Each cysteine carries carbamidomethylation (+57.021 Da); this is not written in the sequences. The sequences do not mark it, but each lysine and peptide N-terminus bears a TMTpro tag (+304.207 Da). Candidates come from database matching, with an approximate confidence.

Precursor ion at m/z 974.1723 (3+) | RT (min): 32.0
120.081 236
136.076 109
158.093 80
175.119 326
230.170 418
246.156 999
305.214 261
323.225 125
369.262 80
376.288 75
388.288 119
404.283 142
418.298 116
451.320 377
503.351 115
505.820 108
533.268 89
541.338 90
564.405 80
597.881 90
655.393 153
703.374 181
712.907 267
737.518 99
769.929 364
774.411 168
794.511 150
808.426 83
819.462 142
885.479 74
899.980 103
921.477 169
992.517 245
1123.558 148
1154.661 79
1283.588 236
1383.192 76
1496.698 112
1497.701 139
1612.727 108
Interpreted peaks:
imm. F 120.081
y1-17 158.093
y1 175.119
y2 246.156
intact tag 305.214
b1^2 369.262
b3^2 505.820
y5 533.268
b4^2 541.338
b5^2 597.881
b6^2 655.393
y7 703.374
b7^2 712.907
b1 737.518
b8^2 769.929
y8 774.411
b9^2 819.462
y9 921.477
y10 992.517
y11 1123.558
y12 1283.588
y14 1496.698
y14 M+1 1497.701
Likeliest peptide: KICALDDNVCMAFAGLTADAR
Conf.: 99%
Could also be: none
Modified residues: only the fixed ones; Elemental formula: C112[13C]14H208N30[15N]4O38S3; Calculated monoisotopic mass: 2919.4902 Da; Mass error: +1.7 ppm; Explained intensity: 67%; Backbone bonds with an ion: 16 of 20; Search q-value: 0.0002; From protein: Proteasome subunit alpha type-7 (Psma7, Q9Z2U0); Position in protein: 61-81; Taxon: Mus musculus; Neutral mass: 2919.495 Da

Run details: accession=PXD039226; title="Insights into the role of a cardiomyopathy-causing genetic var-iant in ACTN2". The sample was obtained from Mus musculus. E15.5 ventricular samples prepared and TMTpro 16-plex labelled with the EasyPep mini MS sample prep kit; LC-MS/MS on a Q Exactive HF; Proteome Discoverer 2.2 search against UniProt at 5% FDR. Sample details: strain: C57BL/6J; material: embryonic heart ventricle; time: embryonic day 15.5; multiplexed genotypes: wild type and homozygous Actn2 p.Met228Thr (6 each). Proteins were proteolysed with trypsin. Analysis was carried out on Q Exactive HF.